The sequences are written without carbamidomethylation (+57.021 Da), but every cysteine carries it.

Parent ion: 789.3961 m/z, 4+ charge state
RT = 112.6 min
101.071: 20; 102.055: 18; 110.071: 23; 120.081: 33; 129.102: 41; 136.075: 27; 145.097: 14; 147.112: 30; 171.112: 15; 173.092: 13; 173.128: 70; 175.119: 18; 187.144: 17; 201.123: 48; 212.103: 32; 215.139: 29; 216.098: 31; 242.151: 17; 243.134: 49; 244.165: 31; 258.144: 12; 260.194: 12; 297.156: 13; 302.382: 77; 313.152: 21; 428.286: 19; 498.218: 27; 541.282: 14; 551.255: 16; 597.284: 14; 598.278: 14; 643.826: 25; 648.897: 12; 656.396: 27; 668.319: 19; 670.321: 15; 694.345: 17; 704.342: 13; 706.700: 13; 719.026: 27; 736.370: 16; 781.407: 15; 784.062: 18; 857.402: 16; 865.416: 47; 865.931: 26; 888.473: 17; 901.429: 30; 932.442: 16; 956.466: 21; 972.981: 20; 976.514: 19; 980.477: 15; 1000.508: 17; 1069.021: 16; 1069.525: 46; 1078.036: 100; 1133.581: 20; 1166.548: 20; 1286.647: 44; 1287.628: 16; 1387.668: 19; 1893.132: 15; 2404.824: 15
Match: SLEGEVASQVPNTLNEVTPEKLDMTNNPK (90%)
Mods: none | Molecular formula: C133H220N36O50S | Explained intensity: 61% | Protein: Reticulon-3 (Rtn3, Q9ES97) | Observed mass: 3153.555 Da | Residues the ladder does not order: S1-L2, E3-Q9, P11-L14, N15-V17, P19-K21, L22-D23, M24-N27
Fragment assignments: 147.112: y1 | 244.165: y2 | 704.342: y6 | 932.442: y8 | 1286.647: y11 | 643.826: y11²⁺ | 1387.668: y12 | 694.345: y12²⁺ | 865.416: y15²⁺ | 1078.036: y19²⁺ | 719.026: y19³⁺ | 201.123: b2 | 901.429: b9 | 1000.508: b10 | 129.102: y1-H2O | 1069.021: y19-H2O²⁺ | 1069.525: y19-NH3²⁺ | 498.218: b5-H2O | 597.284: b6-H2O | 668.319: b7-H2O | 173.128: a2 | 171.112: int. VA | 187.144: int. TL-CO | 212.103: int. PN | 215.139: int. TL | 216.098: int. SQ | 243.134: int. LE | 258.144: int. EK | 313.152: int. PNT | 101.071: imm. Q | 102.055: imm. E | 865.931: y15²⁺+i

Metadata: Species listed for the study: Mus musculus and Rattus norvegicus. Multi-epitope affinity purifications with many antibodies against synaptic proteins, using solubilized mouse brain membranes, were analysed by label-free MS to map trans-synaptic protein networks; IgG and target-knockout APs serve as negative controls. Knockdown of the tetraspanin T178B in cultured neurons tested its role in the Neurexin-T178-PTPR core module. For digestion, trypsin was used. Fragmentation was done with HCD.